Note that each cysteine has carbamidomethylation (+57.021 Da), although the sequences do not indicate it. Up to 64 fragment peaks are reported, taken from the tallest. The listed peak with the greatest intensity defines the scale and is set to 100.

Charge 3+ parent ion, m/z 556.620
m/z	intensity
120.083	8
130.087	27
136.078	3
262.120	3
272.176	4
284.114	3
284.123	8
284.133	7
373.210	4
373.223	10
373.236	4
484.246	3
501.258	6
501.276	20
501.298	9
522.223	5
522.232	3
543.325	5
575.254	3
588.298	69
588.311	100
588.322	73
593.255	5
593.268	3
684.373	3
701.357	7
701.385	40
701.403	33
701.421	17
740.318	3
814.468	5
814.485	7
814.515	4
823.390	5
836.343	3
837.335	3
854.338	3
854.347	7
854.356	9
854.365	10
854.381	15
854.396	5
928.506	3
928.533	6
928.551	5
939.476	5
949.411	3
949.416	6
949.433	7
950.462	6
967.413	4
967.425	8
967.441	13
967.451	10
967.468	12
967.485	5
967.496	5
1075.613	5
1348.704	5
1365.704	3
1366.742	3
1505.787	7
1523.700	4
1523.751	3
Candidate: (me2)-GSEGYAFNLLSQTPR [90%]
Modified residues: dimethylation on the N-terminus
Chemical formula: C74H114N20O24
Calculated mass: 1666.8315 Da
Share of listed intensity explained: 37%
Bond coverage: 9 of 14
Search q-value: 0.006
Fragment annotation:
y5 588.311
y6 701.403
y4 501.276
y3 373.223
b9 967.451
b8 854.365
immonium F 120.083
b3-H2O 284.123
b9-H2O 949.433
y7 814.485
y8 928.533
y12-H2O 1348.704
b5 522.223
b6 593.255
y2 272.176
b6-H2O 575.254
b7 740.318
b8-NH3 837.335
immonium Y 136.078
b8-H2O 836.343
y4-NH3 484.246
y6-NH3 684.373

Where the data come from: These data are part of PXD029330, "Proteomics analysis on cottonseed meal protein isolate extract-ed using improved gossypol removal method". This sample is of Gossypium hirsutum origin. Sample details: material: cottonseed meal protein isolate; treatment: gossypol removal (phosphoric acid in ethanol). The protease here was trypsin. The instrument in this experiment was TripleTOF 6600.